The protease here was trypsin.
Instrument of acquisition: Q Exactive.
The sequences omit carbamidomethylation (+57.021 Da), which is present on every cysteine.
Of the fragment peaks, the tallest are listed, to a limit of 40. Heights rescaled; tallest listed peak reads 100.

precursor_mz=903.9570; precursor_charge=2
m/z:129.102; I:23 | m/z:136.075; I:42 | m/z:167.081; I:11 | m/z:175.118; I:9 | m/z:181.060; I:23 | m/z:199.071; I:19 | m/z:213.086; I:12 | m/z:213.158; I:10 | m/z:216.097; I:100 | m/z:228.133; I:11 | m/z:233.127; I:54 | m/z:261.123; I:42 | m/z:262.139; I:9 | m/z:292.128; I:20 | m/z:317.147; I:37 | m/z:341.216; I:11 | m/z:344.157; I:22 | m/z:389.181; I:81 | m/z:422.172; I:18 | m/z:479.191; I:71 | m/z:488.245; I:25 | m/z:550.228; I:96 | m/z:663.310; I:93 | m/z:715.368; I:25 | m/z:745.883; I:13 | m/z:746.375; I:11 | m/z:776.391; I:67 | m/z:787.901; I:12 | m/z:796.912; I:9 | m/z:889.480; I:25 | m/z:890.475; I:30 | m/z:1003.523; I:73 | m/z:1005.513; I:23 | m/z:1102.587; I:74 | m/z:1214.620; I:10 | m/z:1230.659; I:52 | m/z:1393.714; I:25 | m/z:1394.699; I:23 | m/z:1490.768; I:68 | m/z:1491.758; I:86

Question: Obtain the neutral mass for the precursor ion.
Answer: The m/z less the proton mass (1.00728), all multiplied by 2, is 1805.899 Da.

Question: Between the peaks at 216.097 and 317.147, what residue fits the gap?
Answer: The gap equals 101.050 and corresponds to threonine (T), which has a residue mass of 101.048.

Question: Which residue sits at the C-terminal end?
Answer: It is lysine (K).

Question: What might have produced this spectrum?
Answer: SQTPYQVNLLLAGCDK [0.99]

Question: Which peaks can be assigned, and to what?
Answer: y2 = 262.14; y3 = 422.17; y4 = 479.19; y5 = 550.23; y6 = 663.31; y7 = 776.39; y8 = 889.48; y9 = 1003.52; y10 = 1102.59; y11 = 1230.66; y12 = 1393.71; y13 = 1490.77; y13^2+ = 745.88; b2 = 216.10; b3 = 317.15; y1-H2O = 129.10; y14-NH3^2+ = 787.90; b2-NH3 = 199.07; internal-QV = 228.13; internal-PY-CO = 233.13; internal-PY = 261.12; internal-YQ = 292.13; internal-NLL = 341.22; internal-PYQ = 389.18; Y immonium = 136.08

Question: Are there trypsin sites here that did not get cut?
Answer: There are none.

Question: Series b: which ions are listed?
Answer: b2 and b3.

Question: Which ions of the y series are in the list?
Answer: y2, y3, y4, y5, y6, y7, y8, y9, y10, y11, y12 and y13.

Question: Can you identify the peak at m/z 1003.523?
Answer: m/z 1003.523 = y9; the last 9 residues (NLLLAGCDK), charge 1+.